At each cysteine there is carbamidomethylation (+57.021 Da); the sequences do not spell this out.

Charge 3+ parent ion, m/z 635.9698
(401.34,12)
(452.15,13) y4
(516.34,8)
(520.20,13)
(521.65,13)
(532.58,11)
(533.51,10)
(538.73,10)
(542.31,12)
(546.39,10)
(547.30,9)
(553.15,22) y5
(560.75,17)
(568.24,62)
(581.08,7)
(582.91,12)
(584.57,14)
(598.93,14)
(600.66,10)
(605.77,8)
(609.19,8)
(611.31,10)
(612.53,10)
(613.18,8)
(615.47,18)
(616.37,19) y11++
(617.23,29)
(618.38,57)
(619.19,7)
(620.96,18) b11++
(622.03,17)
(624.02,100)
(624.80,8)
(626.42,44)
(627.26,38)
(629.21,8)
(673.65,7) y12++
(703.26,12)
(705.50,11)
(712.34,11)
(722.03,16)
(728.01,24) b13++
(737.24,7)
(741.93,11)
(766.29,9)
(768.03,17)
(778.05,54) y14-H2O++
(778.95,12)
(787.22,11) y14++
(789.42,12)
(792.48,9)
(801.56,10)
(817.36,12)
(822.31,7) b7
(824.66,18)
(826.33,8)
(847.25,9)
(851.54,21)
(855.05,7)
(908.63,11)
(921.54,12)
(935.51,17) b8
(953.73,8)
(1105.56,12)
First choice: ADFPEDFLFGTITSSMK
Confidence: 0.98
Runners-up: none close
PTMs: none
Elemental formula: C87H128N18O28S
Monoisotopic mass: 1904.8866 Da
Mass error: +0.5 ppm
Share of listed intensity explained: 18%
Backbone bonds with an ion: 8 of 16
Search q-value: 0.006
Source protein: Beta-glucosidase (KP509_04G111200, A0A8T2V445)
Position in protein: 64-80
Species: Ceratopteris richardii

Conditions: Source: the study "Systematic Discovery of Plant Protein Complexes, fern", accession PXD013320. Organism of origin: Ceratopteris richardii. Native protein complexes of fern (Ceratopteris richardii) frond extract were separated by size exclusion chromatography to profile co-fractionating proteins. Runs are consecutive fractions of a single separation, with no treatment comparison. Digestion enzyme: trypsin. The instrument in this experiment was Orbitrap Fusion. Fragment m/z values are accurate only to about 0.5.